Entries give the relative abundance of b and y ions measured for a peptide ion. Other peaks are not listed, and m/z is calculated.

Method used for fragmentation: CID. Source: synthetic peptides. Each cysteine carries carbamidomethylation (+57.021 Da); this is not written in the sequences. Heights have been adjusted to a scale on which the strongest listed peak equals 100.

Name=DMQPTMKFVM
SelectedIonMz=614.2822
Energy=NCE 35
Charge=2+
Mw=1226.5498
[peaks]
247.075 / 9 (b2)
249.127 / 6 (y2)
328.169 / 1 (y5++)
375.133 / 22 (b3)
378.693 / 1 (y6++)
396.195 / 3 (y3)
416.688 / 1 (b7++)
427.219 / 2 (y7++)
472.186 / 1 (b4)
490.222 / 10 (b8++)
491.248 / 20 (y8++)
524.290 / 8 (y4)
539.757 / 65 (b9++)
556.769 / 1 (y9++)
573.234 / 1 (b5)
655.331 / 2 (y5)
704.274 / 13 (b6)
756.378 / 2 (y6)
832.369 / 6 (b7)
853.431 / 100 (y7)
979.438 / 26 (b8)
981.490 / 5 (y8)
1078.506 / 66 (b9)
1112.530 / 1 (y9)

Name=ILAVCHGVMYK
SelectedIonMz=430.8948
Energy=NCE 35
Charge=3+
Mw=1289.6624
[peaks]
147.113 / 1 (y1)
155.592 / 1 (y2++)
221.112 / 1 (y3++)
227.175 / 63 (b2)
298.213 / 7 (b3)
299.157 / 1 (y5++)
310.176 / 3 (y2)
347.689 / 1 (b6++)
367.686 / 2 (y6++)
397.281 / 3 (b4)
441.217 / 2 (y3)
447.702 / 17 (y7++)
491.254 / 1 (b9++)
532.754 / 10 (y9++)
557.312 / 1 (b5)
572.786 / 1 (b10++)
589.296 / 100 (y10++)
597.307 / 3 (y5)
694.370 / 1 (b6)
734.365 / 3 (y6)
751.392 / 1 (b7)
894.396 / 3 (y7)
981.501 / 1 (b9)
993.464 / 1 (y8)

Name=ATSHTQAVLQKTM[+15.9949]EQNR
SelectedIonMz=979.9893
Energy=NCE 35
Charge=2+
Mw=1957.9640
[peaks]
289.162 / 4 (y2)
397.183 / 10 (b4)
417.220 / 18 (y3)
455.243 / 3 (b9++)
498.231 / 23 (b5)
519.272 / 3 (b10++)
546.263 / 21 (y4)
582.296 / 10 (y9++)
583.320 / 14 (b11++)
626.289 / 28 (b6)
667.348 / 4 (y11++)
693.298 / 76 (y5)
697.326 / 28 (b7)
707.361 / 1 (b13++)
731.378 / 17 (y12++)
771.883 / 1 (b14++)
794.346 / 66 (y6)
796.395 / 71 (b8)
892.933 / 10 (b16++)
893.947 / 17 (y15++)
909.479 / 60 (b9)
922.441 / 61 (y7)
944.471 / 22 (y16++)
1037.537 / 35 (b10)
1050.500 / 66 (y8)
1163.584 / 100 (y9)
1165.632 / 63 (b11)
1262.652 / 31 (y10)
1266.680 / 7 (b12)
1333.689 / 33 (y11)
1413.715 / 5 (b13)
1461.748 / 33 (y12)
1542.758 / 8 (b14)
1562.796 / 24 (y13)
1670.817 / 2 (b15)
1784.860 / 5 (b16)
1786.886 / 3 (y15)

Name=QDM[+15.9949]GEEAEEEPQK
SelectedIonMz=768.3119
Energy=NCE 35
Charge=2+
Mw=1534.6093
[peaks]
244.093 / 1 (b2)
275.171 / 1 (y2)
372.224 / 18 (y3)
391.128 / 1 (b3)
448.150 / 1 (b4)
480.219 / 1 (y8++)
501.267 / 11 (y4)
577.192 / 2 (b5)
630.309 / 12 (y5)
646.769 / 6 (y11++)
704.283 / 1 (y12++)
706.235 / 2 (b6)
759.352 / 100 (y6)
777.272 / 1 (b7)
830.389 / 16 (y7)
906.315 / 2 (b8)
959.432 / 15 (y8)
1035.357 / 3 (b9)
1088.474 / 2 (y9)
1145.496 / 7 (y10)
1164.400 / 6 (b10)
1292.531 / 3 (y11)
1389.511 / 1 (b12)
1407.558 / 1 (y12)

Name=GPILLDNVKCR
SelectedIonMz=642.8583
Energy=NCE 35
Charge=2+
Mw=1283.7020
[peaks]
268.166 / 16 (b3)
335.150 / 24 (y2)
338.682 / 2 (y5++)
381.250 / 19 (b4)
396.195 / 2 (y6++)
452.737 / 8 (y7++)
463.245 / 26 (y3)
494.334 / 17 (b5)
509.279 / 34 (y8++)
555.802 / 1 (b10++)
562.313 / 12 (y4)
565.821 / 7 (y9++)
609.361 / 25 (b6)
614.348 / 4 (y10++)
676.356 / 78 (y5)
723.404 / 1 (b7)
791.383 / 100 (y6)
822.472 / 8 (b8)
904.467 / 91 (y7)
950.567 / 4 (b9)
1017.551 / 36 (y8)
1110.598 / 6 (b10)
1130.635 / 6 (y9)

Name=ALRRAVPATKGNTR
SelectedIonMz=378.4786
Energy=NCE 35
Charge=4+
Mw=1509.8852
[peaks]
166.448 / 1 (b4+++)
171.118 / 1 (b3++)
175.119 / 2 (y1)
185.128 / 1 (b2)
195.608 / 1 (y3++)
223.150 / 1 (b6+++)
224.119 / 1 (y4++)
226.129 / 1 (y6+++)
249.169 / 5 (b4++)
255.501 / 1 (b7+++)
276.167 / 6 (y2)
279.180 / 1 (b8+++)
282.159 / 4 (y8+++)
284.688 / 2 (b5++)
288.167 / 4 (y5++)
312.863 / 1 (b9+++)
315.182 / 1 (y9+++)
334.222 / 12 (b6++)
338.690 / 2 (y6++)
338.861 / 2 (y10+++)
341.230 / 1 (b3)
355.561 / 1 (b10+++)
374.209 / 1 (y7++)
382.748 / 2 (b7++)
390.210 / 7 (y3)
412.583 / 2 (b12+++)
418.267 / 30 (b8++)
422.735 / 14 (y8++)
447.231 / 100 (y4)
468.791 / 37 (b9++)
472.270 / 1 (y9++)
480.623 / 1 (y13+++)
497.331 / 1 (b4)
507.788 / 2 (y10++)
532.838 / 16 (b10++)
561.349 / 1 (b11++)
568.368 / 1 (b5)
575.326 / 5 (y5)
618.370 / 1 (b12++)
667.436 / 1 (b6)
676.374 / 1 (y6)
747.411 / 1 (y7)
764.489 / 1 (b7)
835.526 / 1 (b8)
844.464 / 1 (y8)

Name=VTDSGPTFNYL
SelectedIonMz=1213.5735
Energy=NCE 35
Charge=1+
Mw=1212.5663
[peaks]
403.182 / 1 (b4)
409.208 / 1 (y3)
460.204 / 4 (b5)
556.277 / 2 (y4)
557.257 / 1 (b6)
657.324 / 1 (y5)
658.304 / 6 (b7)
754.377 / 34 (y6)
805.373 / 46 (b8)
811.398 / 26 (y7)
898.430 / 19 (y8)
919.416 / 38 (b9)
1013.457 / 23 (y9)
1082.479 / 100 (b10)
1114.505 / 1 (y10)

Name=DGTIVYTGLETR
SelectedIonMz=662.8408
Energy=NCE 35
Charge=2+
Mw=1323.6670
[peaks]
274.103 / 9 (b3)
276.167 / 7 (y2)
338.685 / 1 (y6++)
387.187 / 16 (b4)
405.209 / 12 (y3)
420.217 / 1 (y7++)
486.256 / 32 (b5)
518.293 / 8 (y4)
526.293 / 5 (y9++)
575.315 / 36 (y5)
576.817 / 9 (y10++)
605.327 / 1 (y11++)
649.319 / 14 (b6)
676.362 / 33 (y6)
750.367 / 16 (b7)
807.388 / 4 (b8)
839.426 / 100 (y7)
920.472 / 11 (b9)
938.494 / 77 (y8)
1049.515 / 7 (b10)
1051.578 / 12 (y9)
1150.563 / 2 (b11)
1152.626 / 1 (y10)

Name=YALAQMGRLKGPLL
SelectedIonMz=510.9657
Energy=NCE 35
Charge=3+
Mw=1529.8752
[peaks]
235.108 / 11 (b2)
245.186 / 1 (y2)
342.239 / 1 (y3)
348.192 / 2 (b3)
399.260 / 1 (y4)
419.229 / 1 (b4)
427.285 / 1 (y8++)
446.229 / 2 (b8++)
502.771 / 8 (b9++)
527.355 / 1 (y5)
547.287 / 1 (b5)
592.353 / 23 (y11++)
595.329 / 1 (b11++)
640.439 / 1 (y6)
643.856 / 1 (b12++)
648.895 / 100 (y12++)
678.328 / 1 (b6)
684.413 / 13 (y13++)
700.398 / 44 (b13++)
735.349 / 1 (b7)
853.562 / 1 (y8)
891.451 / 1 (b8)
984.602 / 1 (y9)
1004.535 / 1 (b9)
1112.661 / 1 (y10)
1286.704 / 1 (b12)

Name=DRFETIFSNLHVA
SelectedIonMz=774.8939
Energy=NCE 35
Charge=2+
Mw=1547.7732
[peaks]
272.135 / 1 (b2)
326.182 / 6 (y3)
394.208 / 2 (y7++)
419.204 / 1 (b3)
439.266 / 2 (y4)
455.227 / 2 (b7++)
501.274 / 2 (y9++)
548.246 / 5 (b4)
553.309 / 2 (y5)
612.306 / 7 (b10++)
639.330 / 7 (y11++)
640.341 / 15 (y6)
649.294 / 6 (b5)
680.836 / 100 (b11++)
717.380 / 42 (y12++)
730.370 / 61 (b12++)
762.378 / 11 (b6)
787.410 / 4 (y7)
900.494 / 3 (y8)
909.446 / 9 (b7)
996.479 / 5 (b8)
1001.541 / 6 (y9)
1110.521 / 10 (b9)
1130.584 / 1 (y10)
1223.605 / 39 (b10)
1277.652 / 1 (y11)
1360.664 / 2 (b11)
1433.754 / 1 (y12)